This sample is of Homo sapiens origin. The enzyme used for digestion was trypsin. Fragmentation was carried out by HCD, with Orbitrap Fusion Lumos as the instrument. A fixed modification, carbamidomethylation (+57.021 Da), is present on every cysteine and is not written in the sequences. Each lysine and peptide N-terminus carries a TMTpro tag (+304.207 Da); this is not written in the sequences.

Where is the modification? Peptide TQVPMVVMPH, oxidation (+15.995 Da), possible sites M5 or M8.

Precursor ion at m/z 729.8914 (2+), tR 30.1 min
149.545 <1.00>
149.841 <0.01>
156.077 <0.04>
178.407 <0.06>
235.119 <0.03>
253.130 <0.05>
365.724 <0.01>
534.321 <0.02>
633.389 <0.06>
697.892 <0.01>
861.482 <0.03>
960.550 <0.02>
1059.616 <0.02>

So it is M8: TQVPMVVM(ox)PH. Agreement with b5 at 861.482, b6 at 960.550 and b7 at 1059.616 is found for M8 but not for M5.

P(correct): 0.99
Marked peaks:
633.389: b3
253.130: y2
156.077: y1
235.119: y2-18
861.482: b5
960.550: b6
1059.616: b7
534.321: b2
697.892: precursor-64(2+)